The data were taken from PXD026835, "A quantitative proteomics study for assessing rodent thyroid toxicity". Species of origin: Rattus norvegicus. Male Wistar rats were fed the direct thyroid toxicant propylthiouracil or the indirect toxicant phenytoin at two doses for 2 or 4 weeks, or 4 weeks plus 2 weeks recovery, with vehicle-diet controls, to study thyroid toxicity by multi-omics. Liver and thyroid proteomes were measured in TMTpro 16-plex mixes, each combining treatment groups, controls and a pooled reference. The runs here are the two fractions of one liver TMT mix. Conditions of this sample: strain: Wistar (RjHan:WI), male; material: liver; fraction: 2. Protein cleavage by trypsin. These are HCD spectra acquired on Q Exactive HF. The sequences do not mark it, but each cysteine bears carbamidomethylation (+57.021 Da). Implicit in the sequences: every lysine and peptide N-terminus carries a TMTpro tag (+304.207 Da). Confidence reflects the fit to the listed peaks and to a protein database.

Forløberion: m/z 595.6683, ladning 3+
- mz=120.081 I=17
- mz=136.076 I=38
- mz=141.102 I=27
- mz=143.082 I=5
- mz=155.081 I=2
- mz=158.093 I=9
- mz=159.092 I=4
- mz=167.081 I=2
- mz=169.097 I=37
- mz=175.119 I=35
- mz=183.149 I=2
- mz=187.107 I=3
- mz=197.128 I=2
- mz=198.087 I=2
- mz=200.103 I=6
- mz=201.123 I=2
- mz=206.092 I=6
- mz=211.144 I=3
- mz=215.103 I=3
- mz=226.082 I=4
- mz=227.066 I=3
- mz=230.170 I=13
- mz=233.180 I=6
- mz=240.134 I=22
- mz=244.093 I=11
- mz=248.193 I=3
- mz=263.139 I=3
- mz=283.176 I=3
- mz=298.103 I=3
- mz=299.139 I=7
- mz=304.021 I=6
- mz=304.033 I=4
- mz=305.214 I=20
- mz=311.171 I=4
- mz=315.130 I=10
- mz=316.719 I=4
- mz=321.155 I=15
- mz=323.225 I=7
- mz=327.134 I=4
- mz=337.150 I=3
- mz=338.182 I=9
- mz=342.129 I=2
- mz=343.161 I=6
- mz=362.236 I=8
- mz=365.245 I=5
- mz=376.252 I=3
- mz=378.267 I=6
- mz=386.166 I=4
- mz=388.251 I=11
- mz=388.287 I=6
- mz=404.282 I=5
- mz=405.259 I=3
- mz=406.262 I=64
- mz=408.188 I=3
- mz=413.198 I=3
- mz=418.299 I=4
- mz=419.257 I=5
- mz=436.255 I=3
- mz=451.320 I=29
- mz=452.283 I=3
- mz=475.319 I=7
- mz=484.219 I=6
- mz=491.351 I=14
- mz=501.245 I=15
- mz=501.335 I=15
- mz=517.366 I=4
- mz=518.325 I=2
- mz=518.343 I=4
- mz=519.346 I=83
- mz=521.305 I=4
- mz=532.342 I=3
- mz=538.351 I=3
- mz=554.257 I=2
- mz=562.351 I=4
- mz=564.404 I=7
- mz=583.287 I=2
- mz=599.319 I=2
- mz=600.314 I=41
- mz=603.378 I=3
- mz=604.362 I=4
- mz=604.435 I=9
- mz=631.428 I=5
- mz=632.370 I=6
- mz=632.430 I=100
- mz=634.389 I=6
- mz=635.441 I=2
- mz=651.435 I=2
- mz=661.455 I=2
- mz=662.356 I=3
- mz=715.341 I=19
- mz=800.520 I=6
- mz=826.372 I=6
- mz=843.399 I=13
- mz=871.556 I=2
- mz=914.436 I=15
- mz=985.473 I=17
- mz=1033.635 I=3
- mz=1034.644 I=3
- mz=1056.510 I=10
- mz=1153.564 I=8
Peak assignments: {"imm Y": 136.076, "internal PA-CO": 141.102, "internal AA": 143.082, "y1-NH3+": 158.093, "internal PA": 169.097, "y1+": 175.119, "internal LP-CO": 183.149, "internal DV-CO": 187.107, "internal AQ": 200.103, "internal LP": 211.144, "internal DV": 215.103, "internal PAA": 240.134, "internal QD": 244.093, "internal VY": 263.139, "internal YY-CO": 299.139, "tag ion": 305.214, "internal PAAA": 311.171, "internal AQD": 315.130, "y2-NH3+": 321.155, "internal YY": 327.134, "y2+": 338.182, "internal QDV": 343.161, "a1+": 378.267, "internal AAQD": 386.166, "b1+": 406.262, "y6-H2O++": 413.198, "y3-NH3+": 484.219, "a2+": 491.351, "y3+": 501.245, "b2-H2O+": 501.335, "b2+": 519.346, "internal PAAAQD": 554.257, "y4-NH3+": 583.287, "y4+": 600.314, "a3+": 604.435, "b3+": 632.430, "y5+": 715.341, "b5+": 800.520, "y6-NH3+": 826.372, "y6+": 843.399, "b6+": 871.556, "y7+": 914.436, "y8+": 985.473, "y9+": 1056.510, "y10+": 1153.564}
Ranked matches:
1. TILPAAAQDVYYR [0.99]
Molecular formula: C76[13C]7H130N18[15N]2O23; Monoisotopic mass: 1783.9793 Da; Explained intensity: 73%; Protein match: Dolichyl-diphosphooligosaccharide--protein glycosyltransferase subunit 1 (Rpn1, P07153); Protein positions: 280-292; Organism: Rattus norvegicus; Observed mass: 1783.983 Da